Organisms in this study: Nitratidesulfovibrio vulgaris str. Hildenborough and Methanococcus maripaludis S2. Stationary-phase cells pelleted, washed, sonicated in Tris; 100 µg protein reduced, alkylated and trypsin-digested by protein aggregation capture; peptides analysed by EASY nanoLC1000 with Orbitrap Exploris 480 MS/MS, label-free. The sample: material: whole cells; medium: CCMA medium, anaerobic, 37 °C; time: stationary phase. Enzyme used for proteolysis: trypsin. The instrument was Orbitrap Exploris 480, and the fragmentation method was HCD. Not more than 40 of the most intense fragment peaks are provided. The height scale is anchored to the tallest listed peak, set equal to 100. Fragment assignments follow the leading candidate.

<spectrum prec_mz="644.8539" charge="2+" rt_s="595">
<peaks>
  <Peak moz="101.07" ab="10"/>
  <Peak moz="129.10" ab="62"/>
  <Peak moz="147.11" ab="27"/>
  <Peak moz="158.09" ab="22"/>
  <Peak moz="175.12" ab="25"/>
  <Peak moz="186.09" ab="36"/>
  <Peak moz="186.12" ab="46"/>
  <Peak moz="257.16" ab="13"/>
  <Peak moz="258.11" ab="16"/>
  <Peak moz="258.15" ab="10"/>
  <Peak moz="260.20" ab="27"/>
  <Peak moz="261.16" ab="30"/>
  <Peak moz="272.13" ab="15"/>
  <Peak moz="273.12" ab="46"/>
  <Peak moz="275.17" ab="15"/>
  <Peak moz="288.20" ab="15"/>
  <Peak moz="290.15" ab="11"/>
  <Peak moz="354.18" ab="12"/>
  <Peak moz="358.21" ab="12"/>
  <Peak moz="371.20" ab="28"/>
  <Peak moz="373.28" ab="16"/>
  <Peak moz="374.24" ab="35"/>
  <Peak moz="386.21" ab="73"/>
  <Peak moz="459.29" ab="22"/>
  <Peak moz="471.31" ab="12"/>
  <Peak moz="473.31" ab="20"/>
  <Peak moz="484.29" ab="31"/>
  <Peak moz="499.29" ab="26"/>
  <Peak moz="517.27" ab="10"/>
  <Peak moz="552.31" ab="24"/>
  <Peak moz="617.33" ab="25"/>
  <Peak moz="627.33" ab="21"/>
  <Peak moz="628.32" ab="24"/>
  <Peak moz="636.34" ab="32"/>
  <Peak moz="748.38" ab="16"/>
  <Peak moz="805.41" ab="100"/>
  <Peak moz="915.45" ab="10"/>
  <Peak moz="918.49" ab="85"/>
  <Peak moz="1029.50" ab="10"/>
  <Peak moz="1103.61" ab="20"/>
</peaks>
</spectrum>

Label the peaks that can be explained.
m/z 147.11: y1 +K
m/z 260.20: y2 +L
m/z 374.24: y3 +N
m/z 748.38: y7
m/z 805.41: y8 +G
m/z 918.49: y9 +I
m/z 1103.61: y11 +GK
m/z 552.31: y11++
m/z 186.09: b2 +NA
m/z 484.29: b5 +GKI
m/z 915.45: b10
m/z 1029.50: b11 +N
m/z 129.10: y1-H2O
m/z 354.18: b4-NH3
m/z 158.09: a2
m/z 636.34: precursor-NH3++
m/z 186.12: internal-GK
m/z 257.16: internal-AGK
m/z 258.15: internal-IGS

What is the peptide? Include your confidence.
NAGKIGSTADNLK, 0.99

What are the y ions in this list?
y1, y2, y3, y7, y8, y9 and y11.

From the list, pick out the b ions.
b2, b5, b10 and b11.

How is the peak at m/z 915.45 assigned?
m/z 915.45 is labelled b10, which refers to the first 10 residues (NAGKIGSTAD), charge 1+.